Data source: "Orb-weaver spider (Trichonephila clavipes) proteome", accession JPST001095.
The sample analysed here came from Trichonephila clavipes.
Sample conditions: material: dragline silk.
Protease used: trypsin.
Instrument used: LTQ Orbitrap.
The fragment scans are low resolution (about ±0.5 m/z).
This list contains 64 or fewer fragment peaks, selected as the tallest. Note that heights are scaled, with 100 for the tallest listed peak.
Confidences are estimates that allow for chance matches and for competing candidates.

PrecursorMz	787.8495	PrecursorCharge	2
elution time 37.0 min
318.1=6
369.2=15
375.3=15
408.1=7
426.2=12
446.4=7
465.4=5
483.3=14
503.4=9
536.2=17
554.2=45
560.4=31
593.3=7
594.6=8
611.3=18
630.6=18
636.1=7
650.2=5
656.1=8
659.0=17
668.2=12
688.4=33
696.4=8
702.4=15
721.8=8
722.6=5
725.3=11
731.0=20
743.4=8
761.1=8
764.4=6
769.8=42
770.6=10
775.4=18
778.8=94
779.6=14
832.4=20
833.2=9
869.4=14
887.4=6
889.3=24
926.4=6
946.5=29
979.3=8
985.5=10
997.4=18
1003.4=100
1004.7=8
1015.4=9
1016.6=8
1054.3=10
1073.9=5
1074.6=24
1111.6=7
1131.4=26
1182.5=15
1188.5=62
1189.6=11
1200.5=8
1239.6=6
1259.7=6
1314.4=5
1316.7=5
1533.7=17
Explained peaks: 318.1 = y4, 375.3 = y5 +G, 446.4 = y6 +A, 503.4 = y7 +G, 560.4 = y8 +G, 688.4 = y10 +GA, 775.4 = y11 +S, 832.4 = y12 +G, 889.3 = y13 +G, 946.5 = y14 +G, 1003.4 = y15 +G, 1074.6 = y16 +A, 1131.4 = y17 +G, 1188.5 = y18 +G, 1259.7 = y19 +A, 630.6 = y19^2, 1316.7 = y20 +G, 659.0 = y20^2, 702.4 = y21^2 +S, 731.0 = y22^2 +G, 743.4 = b12, 887.4 = b14 +GS, 1015.4 = b16 +GA, 1200.5 = b19 +GGA, 1314.4 = b21 +GG, 985.5 = y15-H2O, 721.8 = y22-H2O^2, 369.2 = b6-H2O, 426.2 = b7-H2O, 483.3 = b8-H2O, 554.2 = b9-H2O, 611.3 = b10-H2O, 668.2 = b11-H2O, 725.3 = b12-H2O, 869.4 = b14-H2O, 926.4 = b15-H2O, 997.4 = b16-H2O, 1054.3 = b17-H2O, 1111.6 = b18-H2O, 1182.5 = b19-H2O, 1239.6 = b20-H2O, 778.8 = p-H2O^2, 833.2 = y12+i, 1189.6 = y18+i
Best hit: GGGSGAGGAGGGGSGAGGAGGGGK
Estimated probability: 99%
Mass error: +1.0 ppm; From protein: Uncharacterized protein (TNCV_844411, A0A8X7BLG6); Protein positions: 17-40; Protein's organism: Trichonephila clavipes